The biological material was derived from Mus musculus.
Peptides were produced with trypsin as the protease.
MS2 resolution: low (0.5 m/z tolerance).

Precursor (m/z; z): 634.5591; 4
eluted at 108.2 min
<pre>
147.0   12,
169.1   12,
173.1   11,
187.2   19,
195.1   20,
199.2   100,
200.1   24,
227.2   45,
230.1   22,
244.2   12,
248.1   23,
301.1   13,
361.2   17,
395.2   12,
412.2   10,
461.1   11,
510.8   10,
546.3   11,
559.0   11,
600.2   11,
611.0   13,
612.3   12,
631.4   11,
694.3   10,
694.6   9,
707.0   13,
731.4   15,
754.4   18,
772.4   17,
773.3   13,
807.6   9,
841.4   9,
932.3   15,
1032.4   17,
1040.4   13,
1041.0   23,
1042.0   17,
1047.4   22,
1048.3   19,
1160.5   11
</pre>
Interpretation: LITQGENC(cam)IKAFIDC(cam)C(cam)NHITK [very high]
Formula: C107H175N31O34S3
Calculated mass: 2534.2080 Da
Mass error: -0.3 ppm
Backbone bonds with an ion: 10 of 20
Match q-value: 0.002
Source protein: Complement C3 (C3, P01027)
Protein positions: 713-733
Species: Mus musculus
Observed mass: 2534.207 Da
Fragment matches:
<pre>
147.0   12 y1,
169.1   12 unassigned,
173.1   11 unassigned,
187.2   19 unassigned,
195.1   20 unassigned,
199.2   100 a2,
200.1   24 unassigned,
227.2   45 b2,
230.1   22 y2-18,
244.2   12 unassigned,
248.1   23 y2,
301.1   13 unassigned,
361.2   17 y3,
395.2   12 unassigned,
412.2   10 unassigned,
461.1   11 unassigned,
510.8   10 unassigned,
546.3   11 unassigned,
559.0   11 unassigned,
600.2   11 unassigned,
611.0   13 unassigned,
612.3   12 y5,
631.4   11 unassigned,
694.3   10 unassigned,
694.6   9 unassigned,
707.0   13 unassigned,
731.4   15 unassigned,
754.4   18 unassigned,
772.4   17 y6,
773.3   13 unassigned,
807.6   9 unassigned,
841.4   9 unassigned,
932.3   15 y7,
1032.4   17 unassigned,
1040.4   13 unassigned,
1041.0   23 y17^2,
1042.0   17 unassigned,
1047.4   22 y8,
1048.3   19 unassigned,
1160.5   11 y9
</pre>